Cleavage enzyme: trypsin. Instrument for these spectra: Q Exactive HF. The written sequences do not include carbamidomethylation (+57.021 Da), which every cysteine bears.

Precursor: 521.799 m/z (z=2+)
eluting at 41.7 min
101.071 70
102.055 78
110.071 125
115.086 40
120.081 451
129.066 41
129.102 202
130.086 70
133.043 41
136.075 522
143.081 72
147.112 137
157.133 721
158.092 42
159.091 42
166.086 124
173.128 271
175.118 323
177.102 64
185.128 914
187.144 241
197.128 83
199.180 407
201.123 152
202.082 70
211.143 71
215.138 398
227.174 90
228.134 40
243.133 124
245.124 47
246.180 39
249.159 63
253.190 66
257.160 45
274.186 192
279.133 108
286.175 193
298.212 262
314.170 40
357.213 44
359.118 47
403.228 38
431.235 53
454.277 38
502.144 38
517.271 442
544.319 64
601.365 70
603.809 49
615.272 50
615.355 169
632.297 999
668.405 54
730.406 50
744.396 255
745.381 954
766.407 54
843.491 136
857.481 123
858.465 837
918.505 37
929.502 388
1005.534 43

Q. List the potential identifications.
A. LALIDNEVR
Match confidence: 99%

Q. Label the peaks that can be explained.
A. 102.055 is immonium E, 157.133 is a2, 158.092 is y1-17, 175.118 is y1, 185.128 is b2, 199.180 is internal LI-28, 227.174 is internal LI, 257.160 is y2-17, 274.186 is y2, 298.212 is b3, 359.118 is internal DNE, 403.228 is y3, 517.271 is y4, 615.272 is y5-17, 632.297 is y5, 745.381 is y6, 858.465 is y7, 929.502 is y8

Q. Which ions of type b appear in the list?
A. b2 and b3.

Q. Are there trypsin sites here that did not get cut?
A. No site was missed.

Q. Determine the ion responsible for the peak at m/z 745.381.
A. The ion y6 gives the peak at m/z 745.381; it corresponds to the last 6 residues (IDNEVR), charge 1+.

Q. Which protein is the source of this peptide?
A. Uncharacterized protein LOC116291718 (LOC116291718, A0A6P8HIT8, Actinia tenebrosa), residues 30 to 38.